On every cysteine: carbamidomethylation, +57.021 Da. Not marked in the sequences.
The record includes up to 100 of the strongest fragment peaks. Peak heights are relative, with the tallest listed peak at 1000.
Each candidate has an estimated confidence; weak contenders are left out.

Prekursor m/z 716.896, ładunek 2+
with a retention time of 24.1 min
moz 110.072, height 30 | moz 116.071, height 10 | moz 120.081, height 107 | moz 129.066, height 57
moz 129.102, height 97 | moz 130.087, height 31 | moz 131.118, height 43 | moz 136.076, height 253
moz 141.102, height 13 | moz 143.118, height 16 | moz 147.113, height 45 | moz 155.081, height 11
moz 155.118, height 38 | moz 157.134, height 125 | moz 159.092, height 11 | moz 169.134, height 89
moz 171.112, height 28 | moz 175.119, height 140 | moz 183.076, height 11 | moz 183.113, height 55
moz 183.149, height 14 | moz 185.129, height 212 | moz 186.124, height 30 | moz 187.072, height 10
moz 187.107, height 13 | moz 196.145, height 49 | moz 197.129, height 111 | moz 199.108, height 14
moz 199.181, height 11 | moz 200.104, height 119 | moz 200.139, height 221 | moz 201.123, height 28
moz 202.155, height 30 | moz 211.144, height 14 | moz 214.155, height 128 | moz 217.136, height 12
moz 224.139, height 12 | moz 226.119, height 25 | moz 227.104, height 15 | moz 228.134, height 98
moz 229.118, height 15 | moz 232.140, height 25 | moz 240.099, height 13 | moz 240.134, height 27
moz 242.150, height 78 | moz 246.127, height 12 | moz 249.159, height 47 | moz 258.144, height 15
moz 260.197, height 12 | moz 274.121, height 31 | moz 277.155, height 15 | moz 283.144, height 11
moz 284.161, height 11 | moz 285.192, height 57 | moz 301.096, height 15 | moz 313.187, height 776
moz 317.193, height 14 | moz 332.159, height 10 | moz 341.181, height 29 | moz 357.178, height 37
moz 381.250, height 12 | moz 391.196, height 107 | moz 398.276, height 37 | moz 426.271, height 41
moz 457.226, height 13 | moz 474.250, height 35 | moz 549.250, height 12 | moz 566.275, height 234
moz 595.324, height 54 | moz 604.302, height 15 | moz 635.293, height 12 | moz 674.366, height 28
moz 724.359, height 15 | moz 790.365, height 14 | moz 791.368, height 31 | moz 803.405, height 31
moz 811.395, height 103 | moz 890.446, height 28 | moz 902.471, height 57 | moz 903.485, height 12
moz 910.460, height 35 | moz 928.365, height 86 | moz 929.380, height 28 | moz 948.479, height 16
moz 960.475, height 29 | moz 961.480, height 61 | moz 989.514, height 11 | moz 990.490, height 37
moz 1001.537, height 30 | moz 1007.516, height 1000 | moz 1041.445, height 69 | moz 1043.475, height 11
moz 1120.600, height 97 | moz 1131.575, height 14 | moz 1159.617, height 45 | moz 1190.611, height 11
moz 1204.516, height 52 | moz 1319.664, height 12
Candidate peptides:
- IAQIPVSESYLGR - almost certain
Formula: C64H105N17O20
Bonds covered: 9 of 12
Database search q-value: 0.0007
From protein: ATP synthase subunit alpha, chloroplastic (atpA, A0A0G2QXH7)
Observed mass: 1431.777 Da
Fragment assignments: 1007.516 = y9, 313.187 = b3, 136.076 = imm(Y), 185.129 = b2, 175.119 = y1, 214.155 = int QI-CO, 157.134 = a2, 200.104 = int AQ, 197.129 = int PV, 811.395 = y7, 1120.600 = y10, 169.134 = int PV-CO, 242.150 = int QI, 285.192 = a3, 595.324 = y5, 249.159 = int YL-CO, 426.271 = b4, 398.276 = a4, 990.490 = y9-NH3, 910.460 = y8, 171.112 = int LG, 232.140 = y2, 143.118 = int LG-CO, 724.359 = y6, 277.155 = int YL, 211.144 = int IP, 183.149 = int IP-CO, 187.107 = int VS, 989.514 = y9-H2O, 284.161 = int PVS
Further peaks fit a co-eluting peptide: ADIGIAVADATDAAR, charge 2, m/z 715.37; its peaks: 187.072 = b2, 317.193 = y3, 357.178 = b4, 604.302 = y6, 790.365 = y8, 960.475 = y10

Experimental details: enzyme=trypsin. Data acquired on Q Exactive.